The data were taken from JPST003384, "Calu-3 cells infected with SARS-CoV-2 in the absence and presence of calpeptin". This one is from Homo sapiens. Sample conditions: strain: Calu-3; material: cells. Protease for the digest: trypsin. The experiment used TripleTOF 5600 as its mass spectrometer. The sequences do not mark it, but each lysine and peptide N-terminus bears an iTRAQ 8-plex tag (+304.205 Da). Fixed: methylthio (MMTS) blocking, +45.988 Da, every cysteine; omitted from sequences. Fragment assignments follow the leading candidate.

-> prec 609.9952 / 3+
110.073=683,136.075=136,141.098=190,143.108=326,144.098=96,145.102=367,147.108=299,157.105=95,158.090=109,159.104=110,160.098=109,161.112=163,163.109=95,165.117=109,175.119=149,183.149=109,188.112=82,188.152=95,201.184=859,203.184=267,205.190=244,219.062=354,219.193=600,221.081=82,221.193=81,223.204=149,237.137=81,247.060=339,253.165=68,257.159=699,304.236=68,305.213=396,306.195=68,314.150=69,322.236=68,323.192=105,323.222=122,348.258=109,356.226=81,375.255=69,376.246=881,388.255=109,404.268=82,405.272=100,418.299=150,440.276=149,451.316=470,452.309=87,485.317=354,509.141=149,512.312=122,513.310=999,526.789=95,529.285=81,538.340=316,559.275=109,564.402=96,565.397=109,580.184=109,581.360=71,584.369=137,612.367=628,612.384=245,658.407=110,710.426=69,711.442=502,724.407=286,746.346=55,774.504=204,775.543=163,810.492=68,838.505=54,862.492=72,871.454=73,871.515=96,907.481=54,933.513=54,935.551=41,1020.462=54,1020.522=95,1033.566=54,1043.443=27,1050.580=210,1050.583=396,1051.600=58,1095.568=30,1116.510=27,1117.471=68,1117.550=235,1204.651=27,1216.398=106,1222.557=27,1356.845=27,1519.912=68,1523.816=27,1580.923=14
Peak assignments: 451.316 y1 +K, 538.340 y2 +S, 724.407 y4 +DA, 1020.462 y6 +CF, 1117.550 y7 +P, 559.275 y7++, 376.246 b1 +A, 513.310 b2 +H, 257.159 b2++, 612.384 b3 +V, 711.442 b4 +V, 356.226 b4++, 348.258 a1, 485.317 a2, 580.184 PCFDA internal, 110.073 imm(H), 305.213 intact tag
Sequence: AHVVPCFDASK
ID confidence: 0.99
Formula: C67[13C]14H130N20[15N]2O21S2 | Theoretical neutral mass: 1826.9633 Da | Precursor mass error: +0.3 ppm | Backbone bonds with an ion: 8 of 10 | Protein match: Filamin-A (FLNA, P21333) | Position in protein: 1152-1162 | Protein's organism: Homo sapiens